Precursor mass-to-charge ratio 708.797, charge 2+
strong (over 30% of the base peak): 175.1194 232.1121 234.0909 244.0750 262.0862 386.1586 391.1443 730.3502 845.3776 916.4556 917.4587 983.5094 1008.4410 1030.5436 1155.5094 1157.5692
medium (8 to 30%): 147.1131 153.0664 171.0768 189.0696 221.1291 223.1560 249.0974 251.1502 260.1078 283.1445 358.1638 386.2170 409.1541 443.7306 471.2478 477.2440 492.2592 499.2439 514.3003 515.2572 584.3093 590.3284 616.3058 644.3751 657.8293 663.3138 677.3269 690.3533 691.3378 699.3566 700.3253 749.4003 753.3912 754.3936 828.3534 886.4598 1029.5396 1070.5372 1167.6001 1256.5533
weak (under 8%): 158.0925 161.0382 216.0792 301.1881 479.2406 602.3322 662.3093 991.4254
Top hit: C[Carbamidomethyl]TFYDNTEGGPR 99%
Modified residues: carbamidomethylation on C1; Molecular formula: C59H85N17O22S; Share of listed intensity explained: 41%; Bonds covered: 9 of 11; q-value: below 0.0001; Neutral mass: 1415.579 Da; Order not shown by the fragments: G9-P11
Labelled peaks:
ion	m/z
y1-NH3	158.0925
y1	175.1194
a2	234.0909
b2-H2O	244.0750
b2	262.0862
y4	386.2170
b3-H2O	391.1443
b3	409.1541
y5	515.2572
y6	616.3058
y7	730.3502
y8-NH3	828.3534
y8	845.3776
y9	1008.4410
y10	1155.5094
y11	1256.5533

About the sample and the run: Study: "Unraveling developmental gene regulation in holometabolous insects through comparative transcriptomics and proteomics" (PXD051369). The specimen is from Bombyx mori. Sample conditions: material: whole animal; time: pupa, day 3 post-pupation; stage: pupa. Digestion enzyme: trypsin. Data were collected with HCD fragmentation on Orbitrap Exploris 480.